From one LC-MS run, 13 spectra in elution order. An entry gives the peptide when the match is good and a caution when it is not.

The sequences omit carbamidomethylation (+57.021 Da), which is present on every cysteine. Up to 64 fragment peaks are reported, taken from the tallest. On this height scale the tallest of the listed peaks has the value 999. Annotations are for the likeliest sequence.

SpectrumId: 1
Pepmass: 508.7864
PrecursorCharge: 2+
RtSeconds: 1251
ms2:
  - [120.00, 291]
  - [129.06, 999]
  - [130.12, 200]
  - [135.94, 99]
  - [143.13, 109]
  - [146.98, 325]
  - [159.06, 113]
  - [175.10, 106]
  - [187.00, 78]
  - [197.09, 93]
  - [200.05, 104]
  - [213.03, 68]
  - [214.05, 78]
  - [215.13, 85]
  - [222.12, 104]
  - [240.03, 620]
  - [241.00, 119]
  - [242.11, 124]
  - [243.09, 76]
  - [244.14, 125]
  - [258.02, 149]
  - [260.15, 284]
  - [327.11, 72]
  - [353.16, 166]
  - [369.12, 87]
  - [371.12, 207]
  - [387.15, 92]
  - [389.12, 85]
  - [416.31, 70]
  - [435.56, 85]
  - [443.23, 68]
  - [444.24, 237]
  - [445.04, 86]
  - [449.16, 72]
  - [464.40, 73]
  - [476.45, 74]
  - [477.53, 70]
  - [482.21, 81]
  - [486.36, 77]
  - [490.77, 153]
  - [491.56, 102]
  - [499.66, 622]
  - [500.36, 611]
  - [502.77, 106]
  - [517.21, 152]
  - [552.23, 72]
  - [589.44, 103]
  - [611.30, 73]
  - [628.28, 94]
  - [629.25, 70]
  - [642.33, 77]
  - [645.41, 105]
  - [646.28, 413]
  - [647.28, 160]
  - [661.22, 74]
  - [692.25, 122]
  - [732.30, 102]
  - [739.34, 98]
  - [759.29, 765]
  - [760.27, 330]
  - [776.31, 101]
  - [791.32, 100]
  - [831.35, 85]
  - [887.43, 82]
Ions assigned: 129.06 = y1-H2O, 146.98 = y1, 240.03 = b2-H2O, 242.11 = y2-H2O, 258.02 = b2, 260.15 = y2, 353.16 = b3-H2O, 371.12 = b3, 389.12 = y3, 444.24 = y7++, 482.21 = b4-H2O, 499.66 = precursor-H2O++, 517.21 = y4, 611.30 = b5-NH3, 628.28 = b5, 646.28 = y5, 647.28 = y5 13C, 739.34 = b6-H2O, 759.29 = y6, 760.27 = y6 13C, 887.43 = y7
Sequence: EKIEQELK
Confidence: confident
Other candidates: -
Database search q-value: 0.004

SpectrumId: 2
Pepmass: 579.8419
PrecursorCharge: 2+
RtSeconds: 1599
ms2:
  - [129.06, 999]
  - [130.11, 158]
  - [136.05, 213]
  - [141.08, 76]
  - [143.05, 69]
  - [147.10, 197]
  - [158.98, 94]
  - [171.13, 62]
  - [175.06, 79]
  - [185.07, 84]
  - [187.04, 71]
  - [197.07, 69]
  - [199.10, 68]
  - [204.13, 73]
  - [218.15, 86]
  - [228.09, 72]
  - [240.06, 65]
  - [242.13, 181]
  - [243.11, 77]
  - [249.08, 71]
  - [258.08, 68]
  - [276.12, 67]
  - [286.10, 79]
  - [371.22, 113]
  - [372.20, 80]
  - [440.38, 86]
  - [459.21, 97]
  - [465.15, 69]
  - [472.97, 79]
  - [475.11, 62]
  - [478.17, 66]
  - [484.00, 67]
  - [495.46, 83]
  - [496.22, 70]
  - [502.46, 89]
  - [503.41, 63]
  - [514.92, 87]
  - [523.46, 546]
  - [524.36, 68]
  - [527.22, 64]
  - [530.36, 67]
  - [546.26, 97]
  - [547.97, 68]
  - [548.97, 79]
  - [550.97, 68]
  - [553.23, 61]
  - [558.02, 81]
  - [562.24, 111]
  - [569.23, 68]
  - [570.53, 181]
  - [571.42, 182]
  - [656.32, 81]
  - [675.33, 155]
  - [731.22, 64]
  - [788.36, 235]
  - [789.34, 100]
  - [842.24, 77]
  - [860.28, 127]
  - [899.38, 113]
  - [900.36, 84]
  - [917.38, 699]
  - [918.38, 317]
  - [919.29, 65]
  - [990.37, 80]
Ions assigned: 129.06 = y1-H2O, 147.10 = y1, 218.15 = y2, 242.13 = b2, 371.22 = b3, 459.21 = y4, 523.46 = y9++, 546.26 = y5, 675.33 = y6, 788.36 = y7, 789.34 = y7 13C, 899.38 = y8-H2O, 917.38 = y8, 918.38 = y8 13C
Sequence: IKEIESQIAK
Confidence: confident
Other candidates: -
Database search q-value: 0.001

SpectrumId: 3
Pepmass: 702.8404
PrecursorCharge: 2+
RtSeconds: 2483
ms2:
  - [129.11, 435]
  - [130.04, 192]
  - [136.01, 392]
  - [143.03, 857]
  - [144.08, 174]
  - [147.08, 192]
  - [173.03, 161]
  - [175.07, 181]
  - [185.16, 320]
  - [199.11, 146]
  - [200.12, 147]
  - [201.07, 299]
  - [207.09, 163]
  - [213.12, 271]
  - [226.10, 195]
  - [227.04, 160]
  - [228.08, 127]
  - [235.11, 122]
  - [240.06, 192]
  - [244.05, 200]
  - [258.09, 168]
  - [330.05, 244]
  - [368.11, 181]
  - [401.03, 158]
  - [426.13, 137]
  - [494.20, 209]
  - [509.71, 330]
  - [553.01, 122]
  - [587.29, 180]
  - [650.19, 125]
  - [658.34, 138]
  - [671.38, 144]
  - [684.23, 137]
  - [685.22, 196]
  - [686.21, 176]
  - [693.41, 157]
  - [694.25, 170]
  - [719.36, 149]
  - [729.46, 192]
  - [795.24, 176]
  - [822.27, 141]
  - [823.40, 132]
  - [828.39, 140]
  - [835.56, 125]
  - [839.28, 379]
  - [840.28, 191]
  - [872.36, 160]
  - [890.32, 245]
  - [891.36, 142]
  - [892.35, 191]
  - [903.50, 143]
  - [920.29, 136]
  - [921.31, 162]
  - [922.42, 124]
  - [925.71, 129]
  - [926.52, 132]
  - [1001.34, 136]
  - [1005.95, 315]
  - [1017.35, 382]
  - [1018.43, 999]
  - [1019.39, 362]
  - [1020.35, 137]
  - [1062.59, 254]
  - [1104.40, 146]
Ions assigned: none made
Sequence: unassigned

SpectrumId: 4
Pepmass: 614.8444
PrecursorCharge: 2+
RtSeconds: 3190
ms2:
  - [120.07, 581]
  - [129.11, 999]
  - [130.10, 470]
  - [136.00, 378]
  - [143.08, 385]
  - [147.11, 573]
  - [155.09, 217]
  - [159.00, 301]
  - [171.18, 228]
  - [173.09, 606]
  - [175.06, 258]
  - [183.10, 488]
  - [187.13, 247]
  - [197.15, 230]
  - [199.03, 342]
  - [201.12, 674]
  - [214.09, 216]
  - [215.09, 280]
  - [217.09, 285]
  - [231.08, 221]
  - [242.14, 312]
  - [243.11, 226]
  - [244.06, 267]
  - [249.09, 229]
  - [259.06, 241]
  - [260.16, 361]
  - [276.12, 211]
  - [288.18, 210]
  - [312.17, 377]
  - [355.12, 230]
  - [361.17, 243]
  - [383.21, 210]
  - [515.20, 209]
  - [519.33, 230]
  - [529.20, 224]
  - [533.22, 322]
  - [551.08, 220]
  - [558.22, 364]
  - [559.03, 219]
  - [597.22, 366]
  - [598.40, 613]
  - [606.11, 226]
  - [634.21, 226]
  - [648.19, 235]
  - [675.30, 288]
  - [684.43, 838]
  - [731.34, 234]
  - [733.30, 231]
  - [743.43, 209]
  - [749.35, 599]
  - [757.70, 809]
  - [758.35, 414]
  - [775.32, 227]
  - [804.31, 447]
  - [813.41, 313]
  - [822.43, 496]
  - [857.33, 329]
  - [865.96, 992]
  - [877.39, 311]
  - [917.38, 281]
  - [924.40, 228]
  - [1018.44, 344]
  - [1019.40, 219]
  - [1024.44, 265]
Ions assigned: 129.11 = y1-H2O, 147.11 = y1, 183.10 = a2, 312.17 = b3, 519.33 = y5, 558.22 = y11++, 606.11 = precursor-H2O++, 634.21 = y6, 733.30 = y7, 804.31 = y8, 917.38 = y9, 1018.44 = y10, 1019.40 = y10 13C
Sequence: LPTLAVDSGEVK
Confidence: probable
Other candidates: -
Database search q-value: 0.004

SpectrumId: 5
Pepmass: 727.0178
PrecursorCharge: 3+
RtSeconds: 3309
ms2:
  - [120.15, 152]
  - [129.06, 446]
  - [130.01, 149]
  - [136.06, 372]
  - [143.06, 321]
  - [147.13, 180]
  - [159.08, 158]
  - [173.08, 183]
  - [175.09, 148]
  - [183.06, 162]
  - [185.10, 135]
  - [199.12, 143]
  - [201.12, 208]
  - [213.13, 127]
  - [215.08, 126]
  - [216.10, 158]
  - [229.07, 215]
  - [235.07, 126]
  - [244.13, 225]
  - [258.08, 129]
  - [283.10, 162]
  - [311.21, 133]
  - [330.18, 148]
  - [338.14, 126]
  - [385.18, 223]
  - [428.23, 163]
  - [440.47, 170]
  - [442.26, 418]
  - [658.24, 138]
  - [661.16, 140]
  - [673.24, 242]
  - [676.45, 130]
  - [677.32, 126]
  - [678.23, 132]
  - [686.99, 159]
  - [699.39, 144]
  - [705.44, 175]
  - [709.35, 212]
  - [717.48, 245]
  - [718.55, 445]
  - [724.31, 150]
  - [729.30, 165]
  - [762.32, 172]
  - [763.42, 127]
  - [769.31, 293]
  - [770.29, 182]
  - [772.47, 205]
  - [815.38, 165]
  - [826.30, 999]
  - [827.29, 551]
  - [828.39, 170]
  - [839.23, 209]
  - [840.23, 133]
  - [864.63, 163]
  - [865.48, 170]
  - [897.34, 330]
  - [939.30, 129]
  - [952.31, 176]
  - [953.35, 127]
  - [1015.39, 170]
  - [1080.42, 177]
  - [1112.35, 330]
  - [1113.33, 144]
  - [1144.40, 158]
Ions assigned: none made
Sequence: no peptide assigned

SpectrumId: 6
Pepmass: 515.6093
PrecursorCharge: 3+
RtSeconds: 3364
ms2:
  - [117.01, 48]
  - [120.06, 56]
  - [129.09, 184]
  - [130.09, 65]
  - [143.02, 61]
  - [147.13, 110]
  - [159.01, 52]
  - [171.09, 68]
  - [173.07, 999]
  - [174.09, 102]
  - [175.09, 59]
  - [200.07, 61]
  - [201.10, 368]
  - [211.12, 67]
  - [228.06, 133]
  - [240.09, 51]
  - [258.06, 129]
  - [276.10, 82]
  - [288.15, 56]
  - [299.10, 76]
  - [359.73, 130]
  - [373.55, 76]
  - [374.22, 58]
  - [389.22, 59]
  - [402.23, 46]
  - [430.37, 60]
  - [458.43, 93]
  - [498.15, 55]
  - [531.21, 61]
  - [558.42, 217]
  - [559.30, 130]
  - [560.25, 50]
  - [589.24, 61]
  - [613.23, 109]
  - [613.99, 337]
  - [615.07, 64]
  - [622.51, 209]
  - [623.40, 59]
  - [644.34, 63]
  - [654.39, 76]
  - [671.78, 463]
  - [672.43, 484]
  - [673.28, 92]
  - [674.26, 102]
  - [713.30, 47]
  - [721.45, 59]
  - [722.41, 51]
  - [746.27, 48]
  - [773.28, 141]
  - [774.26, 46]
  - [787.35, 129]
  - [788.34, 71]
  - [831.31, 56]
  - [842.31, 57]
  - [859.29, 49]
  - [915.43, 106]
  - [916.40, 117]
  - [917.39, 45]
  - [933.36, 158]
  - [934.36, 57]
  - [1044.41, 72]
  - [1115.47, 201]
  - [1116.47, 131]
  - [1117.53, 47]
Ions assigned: 129.09 = y1-H2O, 147.13 = y1, 240.09 = b2-H2O, 258.06 = b2, 430.37 = b8++, 531.21 = b4, 644.34 = y12++, 773.28 = y7, 774.26 = y7 13C, 859.29 = b8
Sequence: TRCIPGSSSPELLK
Confidence: possible
Other candidates: -

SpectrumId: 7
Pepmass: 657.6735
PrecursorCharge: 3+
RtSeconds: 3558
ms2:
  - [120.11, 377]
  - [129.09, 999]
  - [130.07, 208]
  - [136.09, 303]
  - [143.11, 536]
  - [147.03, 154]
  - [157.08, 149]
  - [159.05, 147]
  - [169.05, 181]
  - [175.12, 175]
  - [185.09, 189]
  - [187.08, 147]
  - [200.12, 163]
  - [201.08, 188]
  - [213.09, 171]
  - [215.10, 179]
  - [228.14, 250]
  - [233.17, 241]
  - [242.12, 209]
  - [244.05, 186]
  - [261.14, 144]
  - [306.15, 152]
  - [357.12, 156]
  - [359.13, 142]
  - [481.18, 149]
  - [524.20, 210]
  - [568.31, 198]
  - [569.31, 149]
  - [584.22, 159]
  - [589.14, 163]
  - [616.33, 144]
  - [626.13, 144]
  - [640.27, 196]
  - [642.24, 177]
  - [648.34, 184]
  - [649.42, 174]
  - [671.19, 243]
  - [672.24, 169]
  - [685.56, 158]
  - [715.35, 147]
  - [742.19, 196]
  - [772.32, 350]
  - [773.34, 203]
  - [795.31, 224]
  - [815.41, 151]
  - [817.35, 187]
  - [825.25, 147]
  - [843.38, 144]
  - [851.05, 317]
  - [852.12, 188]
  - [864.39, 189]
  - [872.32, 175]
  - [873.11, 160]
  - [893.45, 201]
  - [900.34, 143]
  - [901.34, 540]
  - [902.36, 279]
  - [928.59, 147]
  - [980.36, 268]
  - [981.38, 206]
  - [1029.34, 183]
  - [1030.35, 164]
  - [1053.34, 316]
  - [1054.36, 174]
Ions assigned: 120.11 = Imm-F, 175.12 = y1, 200.12 = a2, 228.14 = b2, 524.20 = y4, 584.22 = b6, 671.19 = y5, 715.35 = b13-H2O++, 772.32 = y6, 773.34 = y6 13C, 795.31 = b8, 872.32 = y15++, 901.34 = y7, 902.36 = y7 13C, 1029.34 = y8
Sequence: VKPATSPNFQETFTFTR
Confidence: probable
Other candidates: -
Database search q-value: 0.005

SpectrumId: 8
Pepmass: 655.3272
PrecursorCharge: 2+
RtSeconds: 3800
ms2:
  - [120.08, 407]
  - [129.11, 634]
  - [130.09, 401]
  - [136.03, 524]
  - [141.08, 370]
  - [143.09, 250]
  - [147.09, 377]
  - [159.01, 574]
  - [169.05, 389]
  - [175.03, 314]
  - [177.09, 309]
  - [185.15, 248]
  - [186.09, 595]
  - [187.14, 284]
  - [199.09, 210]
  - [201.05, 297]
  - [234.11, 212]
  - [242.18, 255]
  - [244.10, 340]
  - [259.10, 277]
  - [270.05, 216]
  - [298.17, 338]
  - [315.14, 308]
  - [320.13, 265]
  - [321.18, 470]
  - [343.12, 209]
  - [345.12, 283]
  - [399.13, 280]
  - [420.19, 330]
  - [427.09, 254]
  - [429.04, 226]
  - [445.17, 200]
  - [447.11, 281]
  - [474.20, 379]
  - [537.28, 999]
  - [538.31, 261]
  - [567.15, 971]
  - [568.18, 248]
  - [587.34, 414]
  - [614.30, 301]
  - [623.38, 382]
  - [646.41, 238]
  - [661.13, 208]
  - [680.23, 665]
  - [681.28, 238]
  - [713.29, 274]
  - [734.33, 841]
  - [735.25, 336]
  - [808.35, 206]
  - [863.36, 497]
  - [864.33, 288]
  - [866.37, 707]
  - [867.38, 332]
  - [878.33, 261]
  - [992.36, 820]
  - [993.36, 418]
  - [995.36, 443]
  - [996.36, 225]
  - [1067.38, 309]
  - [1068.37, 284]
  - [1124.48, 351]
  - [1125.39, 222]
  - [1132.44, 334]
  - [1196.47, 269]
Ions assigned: 120.08 = Imm-F, 129.11 = y1-H2O, 147.09 = y1, 159.01 = Imm-W, 169.05 = b2-NH3, 186.09 = b2, 234.11 = y2, 315.14 = b3, 321.18 = y3, 420.19 = y4, 427.09 = b4-NH3, 567.15 = y5, 568.18 = y5 13C, 646.41 = precursor-H2O++, 680.23 = y6, 681.28 = y6 13C, 866.37 = y7, 867.38 = y7 13C, 995.36 = y8, 996.36 = y8 13C, 1124.48 = y9, 1125.39 = y9 13C
Sequence: ANEEWIFVSSK
Confidence: confident
Other candidates: -
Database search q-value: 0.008

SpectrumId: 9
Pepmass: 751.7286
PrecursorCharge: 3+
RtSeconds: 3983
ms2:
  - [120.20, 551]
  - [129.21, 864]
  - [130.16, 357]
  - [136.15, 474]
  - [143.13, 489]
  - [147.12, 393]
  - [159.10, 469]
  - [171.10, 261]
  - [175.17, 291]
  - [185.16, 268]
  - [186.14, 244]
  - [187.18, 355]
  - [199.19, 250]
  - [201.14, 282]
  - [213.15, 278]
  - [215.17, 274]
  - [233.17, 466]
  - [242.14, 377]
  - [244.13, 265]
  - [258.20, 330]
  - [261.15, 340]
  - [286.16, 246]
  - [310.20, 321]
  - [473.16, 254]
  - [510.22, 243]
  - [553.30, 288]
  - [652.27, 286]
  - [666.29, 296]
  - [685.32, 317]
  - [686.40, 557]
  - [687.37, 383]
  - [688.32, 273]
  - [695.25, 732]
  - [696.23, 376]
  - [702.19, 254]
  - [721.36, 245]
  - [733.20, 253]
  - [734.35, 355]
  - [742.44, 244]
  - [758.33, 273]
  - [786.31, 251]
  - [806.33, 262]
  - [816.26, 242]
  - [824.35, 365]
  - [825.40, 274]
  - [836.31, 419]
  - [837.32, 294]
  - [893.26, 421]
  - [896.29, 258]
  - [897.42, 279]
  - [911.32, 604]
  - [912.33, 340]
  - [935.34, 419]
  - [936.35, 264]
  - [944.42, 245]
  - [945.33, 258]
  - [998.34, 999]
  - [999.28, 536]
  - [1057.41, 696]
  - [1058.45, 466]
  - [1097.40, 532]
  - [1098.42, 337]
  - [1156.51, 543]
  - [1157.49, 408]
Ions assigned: 136.15 = Imm-Y, 147.12 = y1, 233.17 = a2, 261.15 = b2, 310.20 = y2, 473.16 = b4-H2O or b8++, 510.22 = y4, 695.25 = y6, 696.23 = y6 13C, 806.33 = y7-H2O, 824.35 = y7, 911.32 = y8, 912.33 = y8 13C, 944.42 = b8, 998.34 = y9, 999.28 = y9 13C, 1057.41 = b9, 1058.45 = b9 13C, 1097.40 = y10, 1098.42 = y10 13C, 1156.51 = b10, 1157.49 = b10 13C
Sequence: IFETLKPDLVVSSEGQAEYK
Confidence: confident
Other candidates: -
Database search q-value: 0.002

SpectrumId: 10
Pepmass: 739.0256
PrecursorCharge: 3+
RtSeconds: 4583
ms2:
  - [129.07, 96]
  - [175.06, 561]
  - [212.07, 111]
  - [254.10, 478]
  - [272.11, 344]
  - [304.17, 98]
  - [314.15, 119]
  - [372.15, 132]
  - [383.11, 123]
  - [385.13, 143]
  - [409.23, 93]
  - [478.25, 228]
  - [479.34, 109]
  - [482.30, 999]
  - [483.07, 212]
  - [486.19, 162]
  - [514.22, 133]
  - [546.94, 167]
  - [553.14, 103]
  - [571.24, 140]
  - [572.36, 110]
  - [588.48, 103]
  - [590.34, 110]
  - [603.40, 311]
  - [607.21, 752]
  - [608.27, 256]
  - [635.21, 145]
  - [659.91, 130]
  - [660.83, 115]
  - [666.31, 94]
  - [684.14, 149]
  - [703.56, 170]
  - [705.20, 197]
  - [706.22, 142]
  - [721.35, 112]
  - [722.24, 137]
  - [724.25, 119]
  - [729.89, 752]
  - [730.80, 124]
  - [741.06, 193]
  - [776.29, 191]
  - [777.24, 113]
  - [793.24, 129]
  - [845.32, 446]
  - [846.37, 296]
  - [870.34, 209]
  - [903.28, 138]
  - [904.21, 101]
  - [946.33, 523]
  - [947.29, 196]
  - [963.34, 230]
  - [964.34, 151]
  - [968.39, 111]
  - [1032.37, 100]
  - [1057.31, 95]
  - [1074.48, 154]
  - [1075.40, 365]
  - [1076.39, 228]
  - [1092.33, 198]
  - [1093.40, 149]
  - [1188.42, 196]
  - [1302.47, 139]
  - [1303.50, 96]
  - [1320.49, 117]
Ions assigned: none made
Sequence: no peptide assigned

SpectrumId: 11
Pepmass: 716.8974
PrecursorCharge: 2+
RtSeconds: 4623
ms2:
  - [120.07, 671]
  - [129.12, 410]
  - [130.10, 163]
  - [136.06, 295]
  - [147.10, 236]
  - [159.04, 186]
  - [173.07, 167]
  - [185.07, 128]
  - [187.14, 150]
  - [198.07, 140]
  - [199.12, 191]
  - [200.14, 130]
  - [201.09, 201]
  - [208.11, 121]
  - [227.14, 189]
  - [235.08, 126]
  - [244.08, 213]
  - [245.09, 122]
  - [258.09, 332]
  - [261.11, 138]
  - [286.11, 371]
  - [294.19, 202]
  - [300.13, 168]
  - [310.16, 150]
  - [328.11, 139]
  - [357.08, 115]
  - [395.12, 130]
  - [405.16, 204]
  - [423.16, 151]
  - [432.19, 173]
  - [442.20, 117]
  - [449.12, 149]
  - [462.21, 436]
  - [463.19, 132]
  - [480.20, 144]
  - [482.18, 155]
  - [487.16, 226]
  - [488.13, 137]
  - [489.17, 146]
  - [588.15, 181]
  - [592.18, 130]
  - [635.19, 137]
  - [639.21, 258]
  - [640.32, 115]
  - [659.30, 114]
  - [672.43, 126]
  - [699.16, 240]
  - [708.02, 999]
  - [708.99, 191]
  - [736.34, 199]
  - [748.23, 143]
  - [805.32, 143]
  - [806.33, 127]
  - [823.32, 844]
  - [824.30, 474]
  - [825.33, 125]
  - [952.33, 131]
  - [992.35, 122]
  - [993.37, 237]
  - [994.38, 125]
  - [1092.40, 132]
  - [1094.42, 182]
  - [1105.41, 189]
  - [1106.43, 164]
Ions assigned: 120.07 = Imm-F, 129.12 = y1-H2O, 147.10 = y1, 198.07 = a2, 208.11 = b2-H2O, 294.19 = y2, 395.12 = y3, 423.16 = b4-NH3, 480.20 = b5-NH3, 592.18 = b6-H2O, 639.21 = y5, 640.32 = y5 13C, 708.02 = precursor-H2O++, 805.32 = y7-H2O, 823.32 = y7, 824.30 = y7 13C, 993.37 = y9, 994.38 = y9 13C, 1094.42 = y10
Sequence: QPLTGIPSPFTFK
Confidence: probable
Other candidates: -
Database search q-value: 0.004

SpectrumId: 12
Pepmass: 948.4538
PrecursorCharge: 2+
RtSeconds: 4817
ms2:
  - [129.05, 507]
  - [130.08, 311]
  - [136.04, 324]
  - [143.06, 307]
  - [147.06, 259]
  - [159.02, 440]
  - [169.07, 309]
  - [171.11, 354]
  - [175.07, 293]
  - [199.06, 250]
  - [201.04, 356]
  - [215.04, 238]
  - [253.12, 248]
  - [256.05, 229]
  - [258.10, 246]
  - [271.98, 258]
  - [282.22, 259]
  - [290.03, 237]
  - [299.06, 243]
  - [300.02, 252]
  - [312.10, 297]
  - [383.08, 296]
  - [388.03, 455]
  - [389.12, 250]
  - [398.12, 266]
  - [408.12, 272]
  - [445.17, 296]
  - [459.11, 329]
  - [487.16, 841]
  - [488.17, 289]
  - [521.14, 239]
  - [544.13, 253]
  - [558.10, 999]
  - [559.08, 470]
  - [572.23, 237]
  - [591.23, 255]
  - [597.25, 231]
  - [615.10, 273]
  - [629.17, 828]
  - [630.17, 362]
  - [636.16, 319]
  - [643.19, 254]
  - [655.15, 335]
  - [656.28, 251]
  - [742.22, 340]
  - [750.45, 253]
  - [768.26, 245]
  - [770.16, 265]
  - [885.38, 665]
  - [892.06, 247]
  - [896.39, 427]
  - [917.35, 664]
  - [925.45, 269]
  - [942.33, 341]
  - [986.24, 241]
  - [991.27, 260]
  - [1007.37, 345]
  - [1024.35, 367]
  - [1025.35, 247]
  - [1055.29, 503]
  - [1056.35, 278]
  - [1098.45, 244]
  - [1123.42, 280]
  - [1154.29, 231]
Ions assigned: 129.05 = y1-H2O, 147.06 = y1, 271.98 = b2-H2O, 290.03 = b2, 408.12 = y3, 521.14 = y4, 636.16 = y5, 655.15 = y11++, 896.39 = y7, 1024.35 = y8, 1025.35 = y8 13C, 1123.42 = y9
Sequence: ECTPVDAVQFIDLCTK
Confidence: probable
Other candidates: -
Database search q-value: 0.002

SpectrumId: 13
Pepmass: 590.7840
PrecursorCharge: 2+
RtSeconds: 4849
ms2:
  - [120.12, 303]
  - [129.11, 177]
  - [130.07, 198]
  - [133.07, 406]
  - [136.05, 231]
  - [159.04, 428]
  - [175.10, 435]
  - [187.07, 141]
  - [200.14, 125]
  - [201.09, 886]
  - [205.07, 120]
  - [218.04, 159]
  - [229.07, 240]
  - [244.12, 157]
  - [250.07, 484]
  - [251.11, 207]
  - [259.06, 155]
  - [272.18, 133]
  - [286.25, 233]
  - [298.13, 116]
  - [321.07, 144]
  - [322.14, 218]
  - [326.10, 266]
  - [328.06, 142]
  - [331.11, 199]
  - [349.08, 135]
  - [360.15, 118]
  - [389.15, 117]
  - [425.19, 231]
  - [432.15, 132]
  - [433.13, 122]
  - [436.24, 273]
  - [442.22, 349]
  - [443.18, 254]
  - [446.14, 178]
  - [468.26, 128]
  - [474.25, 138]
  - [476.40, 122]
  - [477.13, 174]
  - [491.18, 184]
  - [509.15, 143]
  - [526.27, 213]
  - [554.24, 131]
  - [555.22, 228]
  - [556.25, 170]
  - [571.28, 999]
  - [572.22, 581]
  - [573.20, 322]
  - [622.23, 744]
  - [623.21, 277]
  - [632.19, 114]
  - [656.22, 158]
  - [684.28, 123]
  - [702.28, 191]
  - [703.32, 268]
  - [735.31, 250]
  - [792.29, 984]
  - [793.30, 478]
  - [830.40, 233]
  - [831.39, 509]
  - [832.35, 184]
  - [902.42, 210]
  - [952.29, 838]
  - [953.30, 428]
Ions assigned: 120.12 = Imm-F, 159.04 = Imm-W, 175.10 = y1, 201.09 = a2, 229.07 = b2, 322.14 = y2, 389.15 = b3, 436.24 = y3, 446.14 = b4, 622.23 = y4, 623.21 = y4 13C, 735.31 = y5, 792.29 = y6, 793.30 = y6 13C, 952.29 = y7, 953.30 = y7 13C
Sequence: DLCGLWNFR
Confidence: confident
Other candidates: -
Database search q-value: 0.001

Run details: The sample originates from Exaiptasia diaphana. Recorded for this sample: material: host tissue fraction (symbionts removed). The proteins underwent trypsin digestion. Peptides were fragmented with HCD and the spectra were recorded on Orbitrap Fusion Lumos. Expect fragment mass errors of up to 0.5 m/z.